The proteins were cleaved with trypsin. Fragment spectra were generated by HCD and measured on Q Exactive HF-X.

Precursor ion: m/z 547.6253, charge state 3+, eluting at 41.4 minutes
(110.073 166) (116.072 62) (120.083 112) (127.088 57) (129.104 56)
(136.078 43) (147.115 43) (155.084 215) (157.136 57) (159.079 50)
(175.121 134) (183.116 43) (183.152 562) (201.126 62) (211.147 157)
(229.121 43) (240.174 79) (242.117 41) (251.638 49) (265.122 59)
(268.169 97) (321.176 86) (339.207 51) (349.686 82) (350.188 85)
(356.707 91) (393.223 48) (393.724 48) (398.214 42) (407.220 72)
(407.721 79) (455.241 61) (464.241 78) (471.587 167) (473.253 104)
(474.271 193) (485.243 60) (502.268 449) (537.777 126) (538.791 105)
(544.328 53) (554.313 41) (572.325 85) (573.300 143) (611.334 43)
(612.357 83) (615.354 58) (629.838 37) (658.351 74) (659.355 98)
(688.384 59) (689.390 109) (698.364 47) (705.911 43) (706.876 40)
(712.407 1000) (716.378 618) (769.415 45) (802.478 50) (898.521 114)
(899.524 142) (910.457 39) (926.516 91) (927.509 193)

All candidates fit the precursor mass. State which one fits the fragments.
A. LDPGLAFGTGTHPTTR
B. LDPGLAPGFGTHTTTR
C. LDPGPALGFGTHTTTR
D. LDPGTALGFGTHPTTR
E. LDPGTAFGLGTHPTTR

The peptide is LDPGLAFGTGTHPTTR (A).

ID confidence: very strong, 99%
Assigned peaks: 110.073: Imm-H, 120.083: Imm-F, 175.121: y1, 201.126: a2, 229.121: b2, 455.241: y9-18^2, 464.241: y9^2, 471.587: y14^3, 474.271: y4, 537.777: y10^2, 573.300: y11^2, 611.334: y5, 629.838: y12^2, 658.351: y13^2, 698.364: y14-17^2, 706.876: y14^2, 910.457: y9-17
Probably co-isolated: RTGASVSGPIPLPTER, 3+, precursor 546.64. Ions: 473.253: b5, 502.268: y4, 572.325: b6, 615.354: y5, 659.355: b7, 712.407: y6, 716.378: b8, 926.516: b10